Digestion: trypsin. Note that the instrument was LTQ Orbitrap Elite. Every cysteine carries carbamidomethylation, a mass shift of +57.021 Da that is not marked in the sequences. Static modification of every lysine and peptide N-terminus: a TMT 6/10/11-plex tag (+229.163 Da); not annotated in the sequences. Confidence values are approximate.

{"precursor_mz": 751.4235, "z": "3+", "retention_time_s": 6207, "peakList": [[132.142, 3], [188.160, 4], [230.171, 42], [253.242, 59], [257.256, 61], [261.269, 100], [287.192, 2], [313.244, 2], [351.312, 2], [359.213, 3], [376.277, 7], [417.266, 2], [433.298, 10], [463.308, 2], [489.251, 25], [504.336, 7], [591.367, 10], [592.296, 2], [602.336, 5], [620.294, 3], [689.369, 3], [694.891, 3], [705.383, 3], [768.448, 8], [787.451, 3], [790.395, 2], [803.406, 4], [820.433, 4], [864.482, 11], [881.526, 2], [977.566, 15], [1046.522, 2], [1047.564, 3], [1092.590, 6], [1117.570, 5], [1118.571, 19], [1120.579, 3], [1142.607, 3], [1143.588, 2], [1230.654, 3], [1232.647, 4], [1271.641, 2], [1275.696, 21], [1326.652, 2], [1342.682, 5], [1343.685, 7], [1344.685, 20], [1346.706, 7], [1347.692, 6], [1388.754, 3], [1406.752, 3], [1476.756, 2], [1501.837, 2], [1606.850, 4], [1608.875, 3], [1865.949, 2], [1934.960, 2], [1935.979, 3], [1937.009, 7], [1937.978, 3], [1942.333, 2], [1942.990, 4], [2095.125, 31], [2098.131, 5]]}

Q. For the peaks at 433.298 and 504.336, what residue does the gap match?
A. The gap is 71.038, which matches alanine (A), residue mass 71.037.

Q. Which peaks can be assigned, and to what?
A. 376.277 = y1+; 433.298 = y2+; 504.336 = y3+; 591.367 = y4+; 864.482 = y6+; 977.566 = y7+; 1092.590 = y8+; 287.192 = b1+; 489.251 = b3+; 602.336 = b4+; 689.369 = b5+; 803.406 = b6+; 1275.696 = b8+; 694.891 = b9++; 230.171 = intact tag

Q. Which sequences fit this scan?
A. GSDISNKDLICSAGK
ID confidence: near certain

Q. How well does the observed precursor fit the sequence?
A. Computed m/z 751.4223, giving +1.6 ppm error.

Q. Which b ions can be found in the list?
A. b1, b3, b4, b5, b6, b8 and b9.

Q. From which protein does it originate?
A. High mobility group protein B1 (MGAL_10B052836, A0A8B6BX65), residues 115 to 129.